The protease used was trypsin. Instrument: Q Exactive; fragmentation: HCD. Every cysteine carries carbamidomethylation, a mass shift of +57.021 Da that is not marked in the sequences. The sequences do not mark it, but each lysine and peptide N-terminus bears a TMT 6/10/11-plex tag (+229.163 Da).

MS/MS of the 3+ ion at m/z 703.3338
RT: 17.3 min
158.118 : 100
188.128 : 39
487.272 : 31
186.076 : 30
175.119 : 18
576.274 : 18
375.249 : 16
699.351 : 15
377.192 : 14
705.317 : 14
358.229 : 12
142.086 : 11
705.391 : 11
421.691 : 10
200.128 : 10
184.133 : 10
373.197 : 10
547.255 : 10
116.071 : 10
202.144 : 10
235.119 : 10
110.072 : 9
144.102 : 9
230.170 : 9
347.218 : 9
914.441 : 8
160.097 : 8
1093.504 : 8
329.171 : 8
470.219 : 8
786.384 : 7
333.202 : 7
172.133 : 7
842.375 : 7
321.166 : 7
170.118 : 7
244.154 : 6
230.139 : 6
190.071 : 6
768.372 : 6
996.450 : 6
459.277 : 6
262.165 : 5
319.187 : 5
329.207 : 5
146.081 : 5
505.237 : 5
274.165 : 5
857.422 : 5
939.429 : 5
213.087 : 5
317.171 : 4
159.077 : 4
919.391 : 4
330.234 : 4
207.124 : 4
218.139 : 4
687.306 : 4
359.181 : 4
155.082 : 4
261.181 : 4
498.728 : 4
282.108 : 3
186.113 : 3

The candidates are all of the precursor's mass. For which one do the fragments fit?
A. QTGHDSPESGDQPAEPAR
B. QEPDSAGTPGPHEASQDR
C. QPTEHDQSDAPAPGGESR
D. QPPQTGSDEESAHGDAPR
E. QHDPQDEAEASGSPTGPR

B: QEPDSAGTPGPHEASQDR.

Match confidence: firm, 99%
What each peak is: 175.119 y1 | 505.237 y4 | 576.274 y5 | 705.317 y6 | 842.375 y7 | 421.691 y7(2+) | 939.429 y8 | 470.219 y8(2+) | 996.450 y9 | 498.728 y9(2+) | 1093.504 y10 | 547.255 y10(2+) | 358.229 b1 | 487.272 b2 | 699.351 b4 | 786.384 b5 | 857.422 b6 | 914.441 b7 | 687.306 y6-H2O | 768.372 b5-H2O | 330.234 a1 | 459.277 a2 | 110.072 immonium H | 230.170 cleaved tag